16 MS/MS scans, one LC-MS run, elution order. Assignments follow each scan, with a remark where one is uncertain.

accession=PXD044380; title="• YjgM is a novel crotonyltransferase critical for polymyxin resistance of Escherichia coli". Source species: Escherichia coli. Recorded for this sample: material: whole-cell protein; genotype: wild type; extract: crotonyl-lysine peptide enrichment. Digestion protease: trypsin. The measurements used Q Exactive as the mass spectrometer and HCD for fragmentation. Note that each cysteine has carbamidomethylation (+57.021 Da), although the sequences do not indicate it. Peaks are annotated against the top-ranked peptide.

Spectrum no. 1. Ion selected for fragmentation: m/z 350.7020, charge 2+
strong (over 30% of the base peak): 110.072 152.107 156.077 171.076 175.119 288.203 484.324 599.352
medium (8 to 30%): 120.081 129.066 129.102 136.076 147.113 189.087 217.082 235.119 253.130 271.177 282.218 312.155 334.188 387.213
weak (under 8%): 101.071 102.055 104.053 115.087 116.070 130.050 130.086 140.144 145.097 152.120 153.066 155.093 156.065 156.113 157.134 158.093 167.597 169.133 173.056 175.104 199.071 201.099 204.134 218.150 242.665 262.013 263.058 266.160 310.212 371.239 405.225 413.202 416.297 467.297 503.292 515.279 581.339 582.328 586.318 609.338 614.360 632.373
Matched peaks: [(147.113, "y1 +K"), (218.150, "y2 +A"), (599.352, "y6"), (129.102, "y1-H2O"), (130.086, "y1-NH3"), (271.177, "y3-H2O"), (467.297, "y4-H2O"), (582.328, "y6-NH3")]
Proposed peptides:
1. TGGK[Crotonyl]AAK - 45%

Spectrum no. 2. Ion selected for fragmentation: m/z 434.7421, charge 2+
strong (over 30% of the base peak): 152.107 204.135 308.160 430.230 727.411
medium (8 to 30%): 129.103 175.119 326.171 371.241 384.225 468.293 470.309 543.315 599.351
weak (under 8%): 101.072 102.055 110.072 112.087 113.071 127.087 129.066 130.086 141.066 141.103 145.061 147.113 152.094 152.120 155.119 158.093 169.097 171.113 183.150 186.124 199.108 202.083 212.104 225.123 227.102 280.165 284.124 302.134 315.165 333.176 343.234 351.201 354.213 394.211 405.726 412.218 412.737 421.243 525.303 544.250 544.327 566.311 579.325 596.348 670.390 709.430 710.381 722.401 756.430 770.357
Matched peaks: [(147.113, "y1 +K"), (204.135, "y2 +G"), (333.176, "y3 +E"), (430.230, "y4 +P"), (543.315, "y5 +I"), (326.171, "b2 +EK[Crotonyl]"), (129.103, "y1-H2O"), (130.086, "y1-NH3"), (186.124, "y2-H2O"), (315.165, "y3-H2O"), (412.218, "y4-H2O"), (525.303, "y5-H2O"), (308.160, "b2-H2O"), (421.243, "b3-H2O"), (102.055, "a1"), (284.124, "PEG internal")]
Proposed peptides:
1. EK[Crotonyl]IPEGK - 95%

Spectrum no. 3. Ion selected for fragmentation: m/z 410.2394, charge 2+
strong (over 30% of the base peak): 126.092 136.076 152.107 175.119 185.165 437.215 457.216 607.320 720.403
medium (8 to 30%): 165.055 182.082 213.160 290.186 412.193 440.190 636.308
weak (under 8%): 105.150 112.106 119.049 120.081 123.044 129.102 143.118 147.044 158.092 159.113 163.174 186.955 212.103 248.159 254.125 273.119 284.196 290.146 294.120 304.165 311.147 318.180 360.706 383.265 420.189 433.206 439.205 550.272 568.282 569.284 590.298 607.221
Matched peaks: [(175.119, "y1 +R"), (290.146, "y2 +D"), (607.320, "y5 +FLG"), (304.165, "y5++"), (720.403, "y6 +I"), (360.706, "y6++"), (213.160, "b2 +VI"), (158.092, "y1-NH3"), (273.119, "y2-NH3"), (590.298, "y5-NH3"), (185.165, "a2"), (318.180, "FLG internal"), (433.206, "FLGD internal"), (120.081, "imm F")]
Proposed peptides:
1. VIFLGDR - 40%

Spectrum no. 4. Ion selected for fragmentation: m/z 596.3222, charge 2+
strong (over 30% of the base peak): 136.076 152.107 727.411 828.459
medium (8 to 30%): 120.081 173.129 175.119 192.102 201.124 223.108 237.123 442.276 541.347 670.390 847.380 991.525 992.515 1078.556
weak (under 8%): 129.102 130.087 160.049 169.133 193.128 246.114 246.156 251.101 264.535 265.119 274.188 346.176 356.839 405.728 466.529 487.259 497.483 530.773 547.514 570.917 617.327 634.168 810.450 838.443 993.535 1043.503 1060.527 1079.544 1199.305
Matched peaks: no assignments
Proposed peptides: no peptide assigned

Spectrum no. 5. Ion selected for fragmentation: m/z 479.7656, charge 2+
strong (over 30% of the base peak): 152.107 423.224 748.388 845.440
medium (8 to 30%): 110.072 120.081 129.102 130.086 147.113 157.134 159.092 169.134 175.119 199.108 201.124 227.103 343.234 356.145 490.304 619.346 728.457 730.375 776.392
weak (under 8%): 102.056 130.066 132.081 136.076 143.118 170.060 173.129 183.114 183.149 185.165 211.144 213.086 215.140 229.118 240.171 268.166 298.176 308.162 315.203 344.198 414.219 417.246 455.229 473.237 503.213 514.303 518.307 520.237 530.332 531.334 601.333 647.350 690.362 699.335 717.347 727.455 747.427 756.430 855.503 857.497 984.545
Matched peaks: [(147.113, "y1 +K"), (343.234, "y2 +K[Crotonyl]"), (490.304, "y3 +F"), (619.346, "y4 +E"), (748.388, "y5 +E"), (845.440, "y6 +P"), (423.224, "y6++"), (211.144, "b2 +IP"), (129.102, "y1-H2O"), (130.086, "y1-NH3"), (601.333, "y4-H2O"), (730.375, "y5-H2O"), (414.219, "y6-H2O++"), (183.149, "a2"), (199.108, "PE-CO internal"), (227.103, "PE internal"), (344.198, "FK[Crotonyl] internal"), (356.145, "PEE internal"), (455.229, "EFK[Crotonyl]-H2O internal"), (473.237, "EFK[Crotonyl] internal"), (503.213, "PEEF internal"), (699.335, "PEEFK[Crotonyl] internal"), (102.056, "imm E"), (120.081, "imm F")]
Proposed peptides:
1. IPEEFK[Crotonyl]K - 99%

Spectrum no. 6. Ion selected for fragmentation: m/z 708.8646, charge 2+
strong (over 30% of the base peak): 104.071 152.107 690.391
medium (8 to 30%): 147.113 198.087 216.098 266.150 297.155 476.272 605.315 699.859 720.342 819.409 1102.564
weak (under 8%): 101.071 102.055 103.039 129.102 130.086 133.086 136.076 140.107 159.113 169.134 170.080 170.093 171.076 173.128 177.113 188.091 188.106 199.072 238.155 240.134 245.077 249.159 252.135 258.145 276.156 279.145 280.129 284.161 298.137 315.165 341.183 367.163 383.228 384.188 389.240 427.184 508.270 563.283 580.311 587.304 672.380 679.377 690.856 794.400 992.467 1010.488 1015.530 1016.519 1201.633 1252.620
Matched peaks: no assignments
Proposed peptides: not identified

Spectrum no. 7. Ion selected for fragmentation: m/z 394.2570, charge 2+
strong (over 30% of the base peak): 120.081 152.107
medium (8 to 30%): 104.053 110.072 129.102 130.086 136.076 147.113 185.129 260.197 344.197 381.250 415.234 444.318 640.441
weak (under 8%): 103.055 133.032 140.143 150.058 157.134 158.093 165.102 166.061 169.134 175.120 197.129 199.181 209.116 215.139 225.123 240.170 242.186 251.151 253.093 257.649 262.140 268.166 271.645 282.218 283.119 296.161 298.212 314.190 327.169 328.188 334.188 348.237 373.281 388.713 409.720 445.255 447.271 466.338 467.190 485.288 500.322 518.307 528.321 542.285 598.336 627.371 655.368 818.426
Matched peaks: [(147.113, "y1 +K"), (260.197, "y2 +L"), (373.281, "y3 +L"), (415.234, "b4"), (129.102, "y1-H2O"), (130.086, "y1-NH3"), (242.186, "y2-H2O")]
Proposed peptides:
1. TGKQLLK - 40%

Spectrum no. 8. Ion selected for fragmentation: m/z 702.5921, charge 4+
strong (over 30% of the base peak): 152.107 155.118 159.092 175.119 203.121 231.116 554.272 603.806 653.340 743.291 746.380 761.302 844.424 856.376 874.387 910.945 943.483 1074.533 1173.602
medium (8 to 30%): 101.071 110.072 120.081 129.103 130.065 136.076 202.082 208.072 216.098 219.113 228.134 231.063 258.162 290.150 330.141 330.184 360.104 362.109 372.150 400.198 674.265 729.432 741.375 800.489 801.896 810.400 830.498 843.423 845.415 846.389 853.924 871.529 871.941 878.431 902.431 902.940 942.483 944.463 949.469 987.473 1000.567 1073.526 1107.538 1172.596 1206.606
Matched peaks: no assignments
Proposed peptides: no confident match

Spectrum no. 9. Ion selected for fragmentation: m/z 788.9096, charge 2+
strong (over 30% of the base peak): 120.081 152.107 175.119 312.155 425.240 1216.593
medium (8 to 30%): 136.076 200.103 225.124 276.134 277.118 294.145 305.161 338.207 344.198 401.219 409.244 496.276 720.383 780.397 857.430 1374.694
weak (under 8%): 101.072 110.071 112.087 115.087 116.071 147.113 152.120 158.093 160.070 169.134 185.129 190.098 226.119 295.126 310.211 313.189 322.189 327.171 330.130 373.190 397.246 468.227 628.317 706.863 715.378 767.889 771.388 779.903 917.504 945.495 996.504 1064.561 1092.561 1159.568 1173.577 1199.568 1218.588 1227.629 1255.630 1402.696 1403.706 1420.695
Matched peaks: no assignments
Proposed peptides: not identified

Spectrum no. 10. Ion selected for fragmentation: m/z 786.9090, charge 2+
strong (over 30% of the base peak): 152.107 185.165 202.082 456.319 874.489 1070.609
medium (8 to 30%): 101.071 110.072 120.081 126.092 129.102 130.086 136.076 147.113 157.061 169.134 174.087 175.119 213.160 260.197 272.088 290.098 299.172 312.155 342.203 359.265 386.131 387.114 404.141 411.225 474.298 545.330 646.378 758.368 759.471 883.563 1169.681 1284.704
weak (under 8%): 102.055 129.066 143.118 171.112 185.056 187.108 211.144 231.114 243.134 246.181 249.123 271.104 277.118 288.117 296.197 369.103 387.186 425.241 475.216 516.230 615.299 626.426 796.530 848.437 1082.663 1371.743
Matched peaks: no assignments
Proposed peptides: no confident match

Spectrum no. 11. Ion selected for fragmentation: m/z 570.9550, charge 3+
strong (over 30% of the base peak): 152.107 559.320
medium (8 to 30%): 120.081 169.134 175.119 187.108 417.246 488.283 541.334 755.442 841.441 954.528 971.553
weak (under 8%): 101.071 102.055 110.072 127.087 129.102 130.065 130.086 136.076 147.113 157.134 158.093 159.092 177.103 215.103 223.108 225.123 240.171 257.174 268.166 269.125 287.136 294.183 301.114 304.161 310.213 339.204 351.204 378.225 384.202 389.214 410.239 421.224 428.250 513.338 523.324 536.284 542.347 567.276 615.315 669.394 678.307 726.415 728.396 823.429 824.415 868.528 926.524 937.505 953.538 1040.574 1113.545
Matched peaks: no assignments
Proposed peptides: unassigned

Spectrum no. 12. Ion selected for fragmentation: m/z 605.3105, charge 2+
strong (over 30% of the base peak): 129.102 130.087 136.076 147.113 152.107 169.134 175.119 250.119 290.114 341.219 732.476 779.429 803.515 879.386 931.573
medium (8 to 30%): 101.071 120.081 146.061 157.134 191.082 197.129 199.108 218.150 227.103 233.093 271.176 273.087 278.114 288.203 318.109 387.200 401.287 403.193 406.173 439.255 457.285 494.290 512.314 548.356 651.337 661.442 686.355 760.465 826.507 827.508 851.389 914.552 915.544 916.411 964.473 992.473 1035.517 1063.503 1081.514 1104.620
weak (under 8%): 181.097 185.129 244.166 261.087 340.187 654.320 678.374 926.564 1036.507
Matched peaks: no assignments
Proposed peptides: unidentified

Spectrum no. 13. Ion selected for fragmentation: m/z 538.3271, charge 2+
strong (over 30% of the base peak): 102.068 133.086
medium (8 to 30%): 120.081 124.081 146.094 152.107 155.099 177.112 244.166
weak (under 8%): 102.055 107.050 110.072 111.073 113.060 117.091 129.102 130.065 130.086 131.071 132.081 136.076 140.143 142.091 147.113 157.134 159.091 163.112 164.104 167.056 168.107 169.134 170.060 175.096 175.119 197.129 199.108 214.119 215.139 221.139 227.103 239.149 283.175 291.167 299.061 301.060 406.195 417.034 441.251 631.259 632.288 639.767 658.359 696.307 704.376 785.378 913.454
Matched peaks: no assignments
Proposed peptides: unknown

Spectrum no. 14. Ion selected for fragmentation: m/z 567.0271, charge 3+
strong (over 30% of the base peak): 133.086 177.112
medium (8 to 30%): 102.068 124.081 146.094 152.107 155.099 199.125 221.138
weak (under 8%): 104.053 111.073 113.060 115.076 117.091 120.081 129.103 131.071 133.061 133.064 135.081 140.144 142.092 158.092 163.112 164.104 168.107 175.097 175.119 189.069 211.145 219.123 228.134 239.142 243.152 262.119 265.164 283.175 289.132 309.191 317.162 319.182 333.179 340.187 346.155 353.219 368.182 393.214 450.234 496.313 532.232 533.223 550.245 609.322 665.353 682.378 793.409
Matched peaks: no assignments
Proposed peptides: unassigned

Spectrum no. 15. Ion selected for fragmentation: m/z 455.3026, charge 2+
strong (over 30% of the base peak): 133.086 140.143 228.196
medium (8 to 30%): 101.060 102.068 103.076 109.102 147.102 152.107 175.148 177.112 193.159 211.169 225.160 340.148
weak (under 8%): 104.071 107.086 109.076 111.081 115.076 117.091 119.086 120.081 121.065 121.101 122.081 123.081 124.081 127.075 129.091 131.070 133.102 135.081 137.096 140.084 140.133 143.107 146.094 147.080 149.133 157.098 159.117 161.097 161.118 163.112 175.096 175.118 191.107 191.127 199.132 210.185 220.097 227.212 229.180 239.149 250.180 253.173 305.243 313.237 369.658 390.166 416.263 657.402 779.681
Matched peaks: no assignments
Proposed peptides: unknown

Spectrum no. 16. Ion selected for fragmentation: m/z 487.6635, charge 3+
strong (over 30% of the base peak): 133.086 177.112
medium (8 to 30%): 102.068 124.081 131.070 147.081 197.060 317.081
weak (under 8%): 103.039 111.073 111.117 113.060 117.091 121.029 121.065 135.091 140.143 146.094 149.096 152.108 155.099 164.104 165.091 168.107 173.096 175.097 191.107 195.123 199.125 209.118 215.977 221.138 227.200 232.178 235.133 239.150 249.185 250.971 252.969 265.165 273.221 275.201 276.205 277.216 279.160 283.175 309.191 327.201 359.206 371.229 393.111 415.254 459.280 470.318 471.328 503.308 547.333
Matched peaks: no assignments
Proposed peptides: no reliable match